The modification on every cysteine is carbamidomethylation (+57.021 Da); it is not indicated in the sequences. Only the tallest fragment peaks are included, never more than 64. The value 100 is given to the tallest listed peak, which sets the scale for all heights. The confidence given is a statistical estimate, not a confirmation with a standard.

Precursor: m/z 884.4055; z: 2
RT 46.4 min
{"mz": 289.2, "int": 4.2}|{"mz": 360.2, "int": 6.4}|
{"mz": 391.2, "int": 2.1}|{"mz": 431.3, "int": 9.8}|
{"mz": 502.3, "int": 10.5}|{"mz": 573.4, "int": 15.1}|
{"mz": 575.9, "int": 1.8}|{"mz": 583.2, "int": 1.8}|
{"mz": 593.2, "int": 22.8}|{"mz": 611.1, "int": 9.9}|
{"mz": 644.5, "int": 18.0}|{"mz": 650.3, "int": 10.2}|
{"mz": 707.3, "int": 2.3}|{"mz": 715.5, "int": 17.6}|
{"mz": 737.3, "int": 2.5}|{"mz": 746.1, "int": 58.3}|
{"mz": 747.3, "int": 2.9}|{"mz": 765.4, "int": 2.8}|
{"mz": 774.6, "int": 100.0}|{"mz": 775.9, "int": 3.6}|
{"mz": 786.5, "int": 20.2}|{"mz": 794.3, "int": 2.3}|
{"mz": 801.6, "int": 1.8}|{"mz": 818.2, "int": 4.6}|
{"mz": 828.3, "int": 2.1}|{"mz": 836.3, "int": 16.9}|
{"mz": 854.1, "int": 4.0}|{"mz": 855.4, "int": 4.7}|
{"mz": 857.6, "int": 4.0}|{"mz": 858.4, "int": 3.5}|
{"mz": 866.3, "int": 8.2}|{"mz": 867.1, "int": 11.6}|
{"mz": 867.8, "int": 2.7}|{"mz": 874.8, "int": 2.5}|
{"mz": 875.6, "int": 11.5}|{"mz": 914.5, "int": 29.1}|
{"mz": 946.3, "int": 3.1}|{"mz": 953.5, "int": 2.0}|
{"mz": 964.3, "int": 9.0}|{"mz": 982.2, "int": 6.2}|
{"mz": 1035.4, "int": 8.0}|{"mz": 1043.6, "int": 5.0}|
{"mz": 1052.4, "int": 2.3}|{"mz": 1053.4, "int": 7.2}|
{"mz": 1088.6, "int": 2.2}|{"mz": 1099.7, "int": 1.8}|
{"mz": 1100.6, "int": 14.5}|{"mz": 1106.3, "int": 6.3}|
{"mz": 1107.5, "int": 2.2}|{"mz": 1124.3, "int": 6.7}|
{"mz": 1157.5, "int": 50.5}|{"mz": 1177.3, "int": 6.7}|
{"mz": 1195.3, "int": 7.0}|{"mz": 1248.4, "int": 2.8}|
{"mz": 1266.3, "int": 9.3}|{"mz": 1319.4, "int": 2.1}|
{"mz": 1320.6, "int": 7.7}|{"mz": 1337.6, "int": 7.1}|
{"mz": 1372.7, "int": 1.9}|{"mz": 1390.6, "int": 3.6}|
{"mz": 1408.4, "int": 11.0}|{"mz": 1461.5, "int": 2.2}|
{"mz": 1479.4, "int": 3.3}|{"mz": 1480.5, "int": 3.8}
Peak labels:
289.2 y3
360.2 y4
391.2 b4
431.3 y5
502.3 y6
573.4 y7
583.2 a6
593.2 b6-H2O
611.1 b6
644.5 y8
650.3 b7-H2O
707.3 b8-H2O
715.5 y9
746.1 y18++
774.6 y19++
786.5 y10
836.3 b9-H2O
857.6 y11
875.6 p-H2O++
914.5 y12
964.3 b11-H2O
1035.4 b12-H2O
1043.6 y13
1053.4 b12
1100.6 y14
1124.3 b13
1157.5 y15
1337.6 b16
1390.6 b17-H2O
Hits:
#1 GYGP[Oxidation]GYGGEGAAAAAAAAGGR (probable, 90%)
Modifications: oxidation on P4
Error: -0.4 ppm
Explained intensity: 77%
Bonds covered: 16 of 20
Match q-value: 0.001
Organism: Nephila pilipes

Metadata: Taxon: Nephila pilipes. Conditions of this sample: material: dragline silk. Protease: trypsin. Spectrometer: LTQ Orbitrap. Expect fragment mass errors of up to 0.5 m/z.